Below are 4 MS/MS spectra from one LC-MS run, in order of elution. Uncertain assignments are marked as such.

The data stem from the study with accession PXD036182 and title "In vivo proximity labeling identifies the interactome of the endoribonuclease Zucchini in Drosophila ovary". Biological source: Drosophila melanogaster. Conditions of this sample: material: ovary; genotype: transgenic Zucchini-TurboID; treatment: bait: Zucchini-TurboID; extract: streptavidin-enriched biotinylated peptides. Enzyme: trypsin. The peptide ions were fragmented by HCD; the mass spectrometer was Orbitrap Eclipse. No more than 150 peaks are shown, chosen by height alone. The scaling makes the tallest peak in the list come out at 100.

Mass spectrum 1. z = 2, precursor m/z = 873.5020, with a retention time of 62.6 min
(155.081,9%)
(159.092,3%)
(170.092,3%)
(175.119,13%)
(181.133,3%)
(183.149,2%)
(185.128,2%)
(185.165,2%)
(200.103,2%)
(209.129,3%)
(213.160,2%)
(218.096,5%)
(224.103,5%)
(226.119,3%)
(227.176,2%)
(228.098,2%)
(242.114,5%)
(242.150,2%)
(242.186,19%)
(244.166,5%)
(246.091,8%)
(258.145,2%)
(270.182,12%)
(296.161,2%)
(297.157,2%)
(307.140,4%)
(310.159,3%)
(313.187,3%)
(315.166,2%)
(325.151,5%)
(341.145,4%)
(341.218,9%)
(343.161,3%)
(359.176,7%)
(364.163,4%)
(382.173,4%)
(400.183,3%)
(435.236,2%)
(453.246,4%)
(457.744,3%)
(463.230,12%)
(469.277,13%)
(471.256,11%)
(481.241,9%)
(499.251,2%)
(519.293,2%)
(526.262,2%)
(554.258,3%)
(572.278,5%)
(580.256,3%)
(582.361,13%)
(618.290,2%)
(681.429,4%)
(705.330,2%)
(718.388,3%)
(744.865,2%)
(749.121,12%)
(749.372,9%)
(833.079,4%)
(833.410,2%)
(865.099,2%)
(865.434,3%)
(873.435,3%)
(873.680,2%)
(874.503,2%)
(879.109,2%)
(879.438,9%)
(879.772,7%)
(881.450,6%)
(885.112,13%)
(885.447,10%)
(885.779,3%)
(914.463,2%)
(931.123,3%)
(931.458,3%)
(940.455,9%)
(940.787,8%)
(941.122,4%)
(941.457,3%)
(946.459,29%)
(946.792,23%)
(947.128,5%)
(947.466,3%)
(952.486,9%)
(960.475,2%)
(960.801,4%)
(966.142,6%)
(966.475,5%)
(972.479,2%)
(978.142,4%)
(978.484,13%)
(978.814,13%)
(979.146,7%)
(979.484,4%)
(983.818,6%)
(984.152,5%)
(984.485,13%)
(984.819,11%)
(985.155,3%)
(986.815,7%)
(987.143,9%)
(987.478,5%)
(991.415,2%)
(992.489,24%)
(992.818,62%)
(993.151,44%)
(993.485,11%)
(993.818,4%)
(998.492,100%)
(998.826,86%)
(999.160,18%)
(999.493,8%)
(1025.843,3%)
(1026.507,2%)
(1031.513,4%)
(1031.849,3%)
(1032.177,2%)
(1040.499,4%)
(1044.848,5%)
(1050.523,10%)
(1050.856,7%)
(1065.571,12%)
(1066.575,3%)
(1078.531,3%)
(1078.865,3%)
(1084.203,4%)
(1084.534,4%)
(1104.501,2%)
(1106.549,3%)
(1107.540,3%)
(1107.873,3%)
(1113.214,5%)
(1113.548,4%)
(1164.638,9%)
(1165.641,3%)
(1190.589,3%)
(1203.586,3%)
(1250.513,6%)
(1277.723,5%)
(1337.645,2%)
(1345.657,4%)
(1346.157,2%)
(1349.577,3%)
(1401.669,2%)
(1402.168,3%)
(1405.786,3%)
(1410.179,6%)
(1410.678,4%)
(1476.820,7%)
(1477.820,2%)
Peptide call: [Carbamidomethyl]-VLAQLVIAYAQFQPK (0.40)
Precursor neutral mass: 1744.989 Da
Explained peaks: 242.186 (a2); 582.361 (b5); 469.277 (b4); 270.182 (b2); 1065.571 (y9); 952.486 (y8); 1164.638 (y10); 341.218 (b3); 1476.820 (y13); 881.450 (y7); 1277.723 (y11); 244.166 (y2); 681.429 (b6); 718.388 (y6); 1405.786 (y12); 1066.575 (y9 iso1); 1165.641 (y10 iso1); 1477.820 (y13 iso1); 519.293 (y4)

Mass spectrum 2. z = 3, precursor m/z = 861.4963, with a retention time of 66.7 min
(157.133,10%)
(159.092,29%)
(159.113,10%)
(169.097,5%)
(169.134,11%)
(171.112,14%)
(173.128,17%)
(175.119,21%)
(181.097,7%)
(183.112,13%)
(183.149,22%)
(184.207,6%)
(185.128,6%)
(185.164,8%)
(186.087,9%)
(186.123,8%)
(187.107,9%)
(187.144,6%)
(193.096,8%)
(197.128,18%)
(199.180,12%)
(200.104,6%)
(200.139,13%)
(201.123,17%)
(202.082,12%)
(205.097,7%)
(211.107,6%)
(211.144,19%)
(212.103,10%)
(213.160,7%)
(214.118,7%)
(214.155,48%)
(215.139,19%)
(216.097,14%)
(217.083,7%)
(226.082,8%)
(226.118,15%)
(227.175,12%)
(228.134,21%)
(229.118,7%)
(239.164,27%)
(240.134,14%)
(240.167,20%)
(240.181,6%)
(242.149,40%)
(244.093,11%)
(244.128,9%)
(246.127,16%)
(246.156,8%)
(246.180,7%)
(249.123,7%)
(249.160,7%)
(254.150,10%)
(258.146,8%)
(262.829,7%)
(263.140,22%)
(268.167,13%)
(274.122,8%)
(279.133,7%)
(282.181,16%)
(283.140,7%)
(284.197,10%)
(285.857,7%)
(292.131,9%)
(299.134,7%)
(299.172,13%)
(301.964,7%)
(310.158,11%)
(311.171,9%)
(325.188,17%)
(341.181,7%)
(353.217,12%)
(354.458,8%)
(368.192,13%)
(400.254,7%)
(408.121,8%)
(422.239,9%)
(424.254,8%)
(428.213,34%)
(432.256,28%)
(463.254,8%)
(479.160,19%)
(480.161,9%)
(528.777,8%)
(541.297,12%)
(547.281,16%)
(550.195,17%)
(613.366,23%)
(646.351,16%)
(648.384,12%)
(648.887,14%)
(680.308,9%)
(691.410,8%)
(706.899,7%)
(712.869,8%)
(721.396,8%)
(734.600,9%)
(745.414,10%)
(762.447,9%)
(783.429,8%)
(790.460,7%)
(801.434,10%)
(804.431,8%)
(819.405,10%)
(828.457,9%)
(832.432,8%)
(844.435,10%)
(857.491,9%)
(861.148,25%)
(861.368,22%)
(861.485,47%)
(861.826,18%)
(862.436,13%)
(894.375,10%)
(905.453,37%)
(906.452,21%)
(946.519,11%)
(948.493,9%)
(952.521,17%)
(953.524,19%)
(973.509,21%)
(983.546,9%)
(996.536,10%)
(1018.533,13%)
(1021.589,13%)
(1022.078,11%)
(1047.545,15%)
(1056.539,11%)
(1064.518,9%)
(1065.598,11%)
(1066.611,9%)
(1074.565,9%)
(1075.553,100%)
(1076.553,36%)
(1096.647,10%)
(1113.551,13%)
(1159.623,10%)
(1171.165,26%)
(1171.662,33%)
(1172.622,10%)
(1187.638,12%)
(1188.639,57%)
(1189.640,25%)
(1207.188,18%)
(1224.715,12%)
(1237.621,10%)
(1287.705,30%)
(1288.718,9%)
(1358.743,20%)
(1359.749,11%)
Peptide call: [Carbamidomethyl]-LAGEIVNKTLKAVIGLC[Carbamidomethyl]VVDASVR (0.90)
Chemical formula: C113H200N32O34S; Calculated monoisotopic mass: 2581.4625 Da; Error: +1.8 ppm; Bond coverage: 17 of 23; Precursor neutral mass: 2581.467 Da
Explained peaks: 1075.553 (y10); 1188.639 (y11); 214.155 (a2); 242.149 (b2); 905.453 (y8); 1076.553 (y10 iso1); 428.213 (b4); 1171.662 (y22²⁺ iso1); 1287.705 (y12); 432.256 (y4); 1171.165 (y22²⁺); 1189.640 (y11 iso1); 906.452 (y8 iso1); 175.119 (y1); 1358.743 (y13); 646.351 (y6); 547.281 (y5); 171.112 (b1); 240.134 (internal ASV-H2O); 648.887 (b12²⁺ iso1); 1018.533 (y9); 299.172 (b3); 1021.589 (y19²⁺); 541.297 (b5); 648.384 (b12²⁺); 1359.749 (y13 iso1); 284.197 (internal AVI); 745.414 (y7); 983.546 (b9); 1288.718 (y12 iso1); 258.146 (internal ASV)

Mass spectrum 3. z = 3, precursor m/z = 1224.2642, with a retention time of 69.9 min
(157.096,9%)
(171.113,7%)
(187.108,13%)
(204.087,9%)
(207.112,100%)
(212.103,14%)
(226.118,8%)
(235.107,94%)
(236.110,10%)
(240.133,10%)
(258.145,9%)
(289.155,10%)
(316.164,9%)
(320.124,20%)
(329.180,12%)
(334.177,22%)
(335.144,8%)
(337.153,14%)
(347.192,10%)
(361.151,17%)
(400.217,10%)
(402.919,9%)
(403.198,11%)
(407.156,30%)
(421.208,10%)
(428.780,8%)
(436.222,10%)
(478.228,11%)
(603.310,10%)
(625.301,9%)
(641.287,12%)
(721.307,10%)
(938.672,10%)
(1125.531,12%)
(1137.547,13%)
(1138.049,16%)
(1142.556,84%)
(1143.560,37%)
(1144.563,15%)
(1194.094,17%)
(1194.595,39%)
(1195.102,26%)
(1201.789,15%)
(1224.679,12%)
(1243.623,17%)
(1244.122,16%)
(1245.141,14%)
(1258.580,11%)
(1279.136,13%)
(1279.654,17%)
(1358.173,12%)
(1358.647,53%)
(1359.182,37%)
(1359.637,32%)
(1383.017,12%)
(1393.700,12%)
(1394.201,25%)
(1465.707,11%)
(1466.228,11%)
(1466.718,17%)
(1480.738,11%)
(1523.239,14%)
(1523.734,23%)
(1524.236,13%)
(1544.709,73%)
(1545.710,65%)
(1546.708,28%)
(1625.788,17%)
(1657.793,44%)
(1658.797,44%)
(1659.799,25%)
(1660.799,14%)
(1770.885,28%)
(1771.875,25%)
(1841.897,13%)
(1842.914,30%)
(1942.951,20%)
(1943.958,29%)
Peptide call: SFVSGFDGSAGTAVITTETALLWTDGRYYQQAEK picked at isotope +1 (0.99)
Chemical formula: C164H245N41O55; Calculated monoisotopic mass: 3668.7635 Da; Bond coverage: 21 of 33; Precursor neutral mass: 3669.771 Da (M+1 peak)
Explained peaks: 207.112 (a2); 235.107 (b2); 1142.556 (y9); 1544.709 (y12); 1545.710 (y12 iso1); 1358.647 (y11); 1657.793 (y13); 1658.797 (y13 iso1); 1194.595 (y20²⁺ iso1); 1143.560 (y9 iso1); 407.156 (internal SGFD); 1842.914 (y15 iso1); 1943.958 (y16 iso1); 1546.708 (y12 iso2); 1770.885 (y14); 1195.102 (y20²⁺ iso2); 1659.799 (y13 iso2); 1771.875 (y14 iso1); 1394.201 (y25²⁺ iso1); 1523.734 (y28²⁺ iso1); 334.177 (b3); 1942.951 (y16); 320.124 (internal GFD); 1243.623 (y21²⁺); 1194.094 (y20²⁺); 1138.049 (y19²⁺ iso1); 1244.122 (y21²⁺ iso1); 1144.563 (y9 iso2); 1660.799 (y13 iso3); 1523.239 (y28²⁺); 187.108 (internal VS); 1279.136 (y22²⁺); 1137.547 (y19²⁺); 1524.236 (y28²⁺ iso2); 1841.897 (y15); 1358.173 (y24²⁺); 329.180 (y3-H2O); 1393.700 (y25²⁺); 1125.531 (y9-NH3); 478.228 (b5); 1465.707 (y27²⁺); 403.198 (b4-H2O); 347.192 (y3); 236.110 (b2 iso1); 421.208 (b4); 603.310 (y5); 316.164 (b3-H2O); 258.145 (y2-H2O); 625.301 (b6); 171.113 (internal AV)

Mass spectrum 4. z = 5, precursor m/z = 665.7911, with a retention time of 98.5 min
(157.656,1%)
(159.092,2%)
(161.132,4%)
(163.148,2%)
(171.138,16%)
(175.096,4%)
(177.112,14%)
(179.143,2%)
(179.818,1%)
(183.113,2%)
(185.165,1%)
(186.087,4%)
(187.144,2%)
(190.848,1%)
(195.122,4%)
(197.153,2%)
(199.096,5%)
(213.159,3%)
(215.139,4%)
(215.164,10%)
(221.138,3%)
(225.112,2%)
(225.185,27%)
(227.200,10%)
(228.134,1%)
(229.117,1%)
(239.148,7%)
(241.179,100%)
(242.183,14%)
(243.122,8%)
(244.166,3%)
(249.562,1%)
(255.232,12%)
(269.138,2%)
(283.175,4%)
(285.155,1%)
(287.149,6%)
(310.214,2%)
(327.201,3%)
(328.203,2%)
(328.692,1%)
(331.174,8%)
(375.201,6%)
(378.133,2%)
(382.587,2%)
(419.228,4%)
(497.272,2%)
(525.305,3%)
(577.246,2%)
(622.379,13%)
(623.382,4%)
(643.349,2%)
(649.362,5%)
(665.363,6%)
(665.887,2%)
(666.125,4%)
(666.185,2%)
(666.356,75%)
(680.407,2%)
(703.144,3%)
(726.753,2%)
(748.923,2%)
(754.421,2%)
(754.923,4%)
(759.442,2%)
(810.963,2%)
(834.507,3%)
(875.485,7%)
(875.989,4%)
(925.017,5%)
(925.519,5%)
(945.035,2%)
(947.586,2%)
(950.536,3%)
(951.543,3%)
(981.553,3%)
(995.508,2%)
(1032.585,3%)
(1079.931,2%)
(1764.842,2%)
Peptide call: ANVPKAVVGNVVLTLVEIC[Carbamidomethyl]ASLKAHALAQLPK picked at isotope +1 (0.90)
Chemical formula: C150H259N41O41S; Calculated monoisotopic mass: 3322.9163 Da; Bond coverage: 11 of 31; Precursor neutral mass: 3323.919 Da (M+1 peak)
Explained peaks: 622.379 (b13-H2O²⁺); 875.485 (y16²⁺); 925.017 (y17²⁺); 925.519 (y17²⁺ iso1); 186.087 (b2); 875.989 (y16²⁺ iso1); 754.923 (y14²⁺ iso1); 1032.585 (b11-NH3); 950.536 (b10); 244.166 (y2); 951.543 (b10 iso1); 981.553 (y18²⁺); 525.305 (b11²⁺); 810.963 (y15²⁺); 754.421 (y14²⁺); 680.407 (b7); 285.155 (b3)